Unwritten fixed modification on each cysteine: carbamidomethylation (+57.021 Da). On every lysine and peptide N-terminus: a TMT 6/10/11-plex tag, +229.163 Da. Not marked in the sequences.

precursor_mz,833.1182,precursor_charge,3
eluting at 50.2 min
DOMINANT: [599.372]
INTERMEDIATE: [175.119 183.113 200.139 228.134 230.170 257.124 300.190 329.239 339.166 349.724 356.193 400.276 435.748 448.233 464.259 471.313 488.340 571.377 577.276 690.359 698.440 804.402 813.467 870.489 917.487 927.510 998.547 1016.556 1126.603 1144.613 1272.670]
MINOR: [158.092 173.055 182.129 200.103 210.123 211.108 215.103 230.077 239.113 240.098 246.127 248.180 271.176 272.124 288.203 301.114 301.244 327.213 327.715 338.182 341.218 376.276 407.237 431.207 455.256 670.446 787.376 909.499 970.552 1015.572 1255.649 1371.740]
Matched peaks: 158.092 -> y1-17 | 173.055 -> DG internal | 175.119 -> y1 | 200.103 -> AQ internal | 200.139 -> QV-28 internal | 215.103 -> VD internal | 228.134 -> QV internal | 230.077 -> DGG internal | 230.170 -> whole tag | 257.124 -> QQ internal | 271.176 -> y2-17 | 272.124 -> VDG internal | 288.203 -> y2 | 301.114 -> DGGA internal | 301.244 -> a1 | 329.239 -> b1 | 341.218 -> QVL internal | 356.193 -> QVQ internal | 400.276 -> b2 | 431.207 -> y3-17 | 448.233 -> y3 | 471.313 -> b3 | 571.377 -> a4 | 577.276 -> y4 | 599.372 -> b4 | 670.446 -> a5 | 690.359 -> y5 | 698.440 -> b5 | 787.376 -> y6-17 | 804.402 -> y6 | 813.467 -> b6 | 870.489 -> b7 | 909.499 -> b8-18 | 917.487 -> y7 | 927.510 -> b8 | 970.552 -> a9 | 998.547 -> b9 | 1016.556 -> y8 | 1126.603 -> b10 | 1144.613 -> y9 | 1255.649 -> y10-17 | 1272.670 -> y10 | 1371.740 -> y11
Plausible peptides:
1. VAAQVDGGAQVQQVLNIECLR [99%]
PTMs: only the fixed ones
Calculated monoisotopic mass: 2496.3321 Da
Error: +0.2 ppm
Bonds covered: 20 of 20
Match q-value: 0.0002
From protein: AP-2 complex subunit alpha (Ap2a1, A0A8I6A4J2)
Residues: 852-872
Protein's organism: Rattus norvegicus
Neutral mass: 2496.333 Da

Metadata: This one is from Rattus norvegicus. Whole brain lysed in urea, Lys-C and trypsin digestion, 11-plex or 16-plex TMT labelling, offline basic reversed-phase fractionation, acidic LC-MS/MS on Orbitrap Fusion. Recorded for this sample: material: whole brain. Digestion of the proteins employed trypsin. MS instrument: Orbitrap Fusion | fragmentation: HCD.